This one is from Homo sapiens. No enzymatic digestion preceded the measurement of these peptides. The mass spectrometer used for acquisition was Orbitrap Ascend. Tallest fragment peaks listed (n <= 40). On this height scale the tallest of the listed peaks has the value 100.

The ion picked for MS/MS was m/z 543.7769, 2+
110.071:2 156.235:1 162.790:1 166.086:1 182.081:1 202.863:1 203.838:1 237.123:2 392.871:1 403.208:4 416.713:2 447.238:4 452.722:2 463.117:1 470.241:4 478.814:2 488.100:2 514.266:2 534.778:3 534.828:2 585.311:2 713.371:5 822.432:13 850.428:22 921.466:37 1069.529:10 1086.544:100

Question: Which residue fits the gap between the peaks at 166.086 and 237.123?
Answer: Taking the difference yields 71.037, in agreement with alanine (A), residue mass 71.037.

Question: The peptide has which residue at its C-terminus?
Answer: F = phenylalanine.

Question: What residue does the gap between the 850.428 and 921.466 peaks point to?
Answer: Measured gap 71.038 versus residue mass 71.037: a match to alanine (A).

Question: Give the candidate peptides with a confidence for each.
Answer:
- RKGNEQHAF - 98%

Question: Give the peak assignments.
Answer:
110.071 → imm. H
166.086 → y1
237.123 → y2
416.713 → b7-H2O++
452.722 → b8-NH3++
585.311 → b5
713.371 → b6
822.432 → a7
850.428 → b7
921.466 → b8
1086.544 → precursor

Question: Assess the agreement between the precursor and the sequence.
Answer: The mass error is +2.4 ppm, as the calculated m/z is 543.7756.

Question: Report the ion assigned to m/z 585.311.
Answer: The peak at m/z 585.311 is assigned to b5, which represents the first 5 residues (RKGNE), charge 1+.